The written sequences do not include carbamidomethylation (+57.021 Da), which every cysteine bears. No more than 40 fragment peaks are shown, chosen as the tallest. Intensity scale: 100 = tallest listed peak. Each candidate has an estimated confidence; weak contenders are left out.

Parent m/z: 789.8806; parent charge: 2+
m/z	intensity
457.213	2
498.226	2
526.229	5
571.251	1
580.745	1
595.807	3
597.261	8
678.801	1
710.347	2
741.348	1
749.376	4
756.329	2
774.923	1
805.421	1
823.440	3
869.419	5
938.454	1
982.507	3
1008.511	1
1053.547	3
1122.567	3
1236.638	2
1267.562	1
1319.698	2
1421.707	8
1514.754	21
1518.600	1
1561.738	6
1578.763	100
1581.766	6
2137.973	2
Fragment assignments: 457.213 [y(3) +YM[+15.9949]K]; 571.251 [y(4) +N]; 756.329 [y(6) +NA]; 869.419 [y(7) +L]; 982.507 [y(8) +I]; 1053.547 [y(9) +A]; 595.807 [y(10)^2 +H]; 526.229 [b(5)]; 597.261 [b(6) +A]; 710.347 [b(7) +I]; 823.440 [b(8) +L]; 1008.511 [b(10) +NA]; 1122.567 [b(11) +N]; 805.421 [b(8)-H2O]; 1578.763 [precursor]
Top candidate: SATEHAILNANYM[+15.9949]K (secure, 99%)
Mods: oxidation on M13
Formula: C67H107N19O23S
Monoisotopic mass: 1577.7508 Da
Error: -2.6 ppm
Share of listed intensity explained: 70%
Bond coverage: 7 of 13
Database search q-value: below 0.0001
Species: Flavobacterium johnsoniae
Precursor neutral mass: 1577.747 Da

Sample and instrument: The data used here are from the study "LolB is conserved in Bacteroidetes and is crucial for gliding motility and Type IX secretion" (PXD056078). The biological material was derived from Flavobacterium johnsoniae. Digestion enzyme: trypsin. Analysis was carried out on timsTOF Pro.